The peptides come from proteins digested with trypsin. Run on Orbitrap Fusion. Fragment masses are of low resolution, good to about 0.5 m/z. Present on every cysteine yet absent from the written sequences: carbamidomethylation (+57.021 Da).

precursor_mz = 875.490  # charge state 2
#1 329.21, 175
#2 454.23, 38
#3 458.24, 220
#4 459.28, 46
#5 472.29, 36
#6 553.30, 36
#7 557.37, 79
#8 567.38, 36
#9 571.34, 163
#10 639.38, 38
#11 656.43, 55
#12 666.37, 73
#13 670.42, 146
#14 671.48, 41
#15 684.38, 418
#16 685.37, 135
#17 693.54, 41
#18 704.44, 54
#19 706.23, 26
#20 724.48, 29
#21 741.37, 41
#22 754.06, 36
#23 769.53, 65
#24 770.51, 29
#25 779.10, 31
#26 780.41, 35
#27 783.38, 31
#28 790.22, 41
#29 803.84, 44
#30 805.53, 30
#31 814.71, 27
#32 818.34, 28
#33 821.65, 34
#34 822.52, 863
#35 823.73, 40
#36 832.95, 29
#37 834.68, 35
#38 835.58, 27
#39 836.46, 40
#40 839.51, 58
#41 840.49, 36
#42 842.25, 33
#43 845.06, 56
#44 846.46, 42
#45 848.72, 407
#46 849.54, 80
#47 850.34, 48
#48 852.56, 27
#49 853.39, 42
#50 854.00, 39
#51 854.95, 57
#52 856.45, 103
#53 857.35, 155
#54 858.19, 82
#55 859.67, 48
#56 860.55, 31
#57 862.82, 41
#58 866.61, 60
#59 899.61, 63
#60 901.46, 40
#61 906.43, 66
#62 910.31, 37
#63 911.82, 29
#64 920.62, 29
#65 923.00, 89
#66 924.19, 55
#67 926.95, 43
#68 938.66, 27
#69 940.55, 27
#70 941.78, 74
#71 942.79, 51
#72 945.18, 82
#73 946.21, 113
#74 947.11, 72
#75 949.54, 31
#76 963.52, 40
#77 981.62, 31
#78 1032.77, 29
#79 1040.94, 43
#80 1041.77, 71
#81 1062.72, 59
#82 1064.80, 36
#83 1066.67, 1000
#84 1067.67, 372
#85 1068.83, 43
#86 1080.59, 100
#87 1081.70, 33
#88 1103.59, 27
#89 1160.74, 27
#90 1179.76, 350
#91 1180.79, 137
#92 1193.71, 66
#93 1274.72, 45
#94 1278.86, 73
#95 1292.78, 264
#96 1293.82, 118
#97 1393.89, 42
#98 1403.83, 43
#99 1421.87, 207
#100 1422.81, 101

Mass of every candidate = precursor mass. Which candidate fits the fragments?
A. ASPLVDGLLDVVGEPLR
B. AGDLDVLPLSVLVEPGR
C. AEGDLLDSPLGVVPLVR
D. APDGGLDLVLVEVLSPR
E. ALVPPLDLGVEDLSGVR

Pick B, AGDLDVLPLSVLVEPGR. For the b and y ions, the match counts are 8 for A, 20 for B, 4 for C, 5 for D and 4 for E.

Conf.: near certain
Assignments:
m/z 329.21: y(3)
m/z 454.23: b(5)-H2O
m/z 458.24: y(4)
m/z 459.28: y(4)+i
m/z 472.29: b(5)
m/z 553.30: b(6)-H2O
m/z 557.37: y(5)
m/z 571.34: b(6)
m/z 656.43: a(7)
m/z 666.37: b(7)-H2O
m/z 670.42: y(6)
m/z 671.48: y(6)+i
m/z 684.38: b(7)
m/z 685.37: b(7)+i
m/z 769.53: y(7)
m/z 770.51: y(7)+i
m/z 839.51: y(8)-NH3
m/z 840.49: y(8)-NH3+i
m/z 856.45: y(8)
m/z 963.52: b(10)-H2O
m/z 981.62: b(10)
m/z 1066.67: y(10)
m/z 1067.67: y(10)+i
m/z 1080.59: b(11)
m/z 1081.70: b(11)+i
m/z 1179.76: y(11)
m/z 1180.79: y(11)+i
m/z 1193.71: b(12)
m/z 1274.72: b(13)-H2O
m/z 1278.86: y(12)
m/z 1292.78: b(13)
m/z 1293.82: b(13)+i
m/z 1403.83: b(14)-H2O
m/z 1421.87: b(14)
m/z 1422.81: b(14)+i